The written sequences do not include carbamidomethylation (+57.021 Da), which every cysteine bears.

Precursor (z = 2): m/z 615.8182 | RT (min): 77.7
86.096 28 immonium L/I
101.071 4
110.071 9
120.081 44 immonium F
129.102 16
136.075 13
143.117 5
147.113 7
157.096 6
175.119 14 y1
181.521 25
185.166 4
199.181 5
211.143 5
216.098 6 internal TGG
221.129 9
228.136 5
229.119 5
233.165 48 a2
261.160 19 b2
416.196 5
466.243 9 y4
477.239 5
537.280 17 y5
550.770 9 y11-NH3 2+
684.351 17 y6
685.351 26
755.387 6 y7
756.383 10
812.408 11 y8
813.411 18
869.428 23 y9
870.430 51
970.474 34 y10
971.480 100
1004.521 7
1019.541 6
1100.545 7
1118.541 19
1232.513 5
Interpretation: LFTGGAFASFGR
Reliability: 0.99
Formula: C58H83N15O15; Precursor error: +2.1 ppm; Matched intensity: 43%; Bonds covered: 8 of 11; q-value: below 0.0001; Measured neutral mass: 1229.622 Da; Residues the ladder does not order: L1-F2, S9-G11

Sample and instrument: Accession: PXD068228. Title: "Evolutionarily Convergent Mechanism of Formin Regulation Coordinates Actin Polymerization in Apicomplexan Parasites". Source organism: Toxoplasma gondii ME49. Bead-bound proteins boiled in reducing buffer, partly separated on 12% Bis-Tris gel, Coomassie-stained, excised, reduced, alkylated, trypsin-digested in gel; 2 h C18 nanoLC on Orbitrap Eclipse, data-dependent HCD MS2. Recorded for this sample: strain: ME49; extract: in-gel tryptic digest. Proteolysis: trypsin. Data acquired on Orbitrap Eclipse.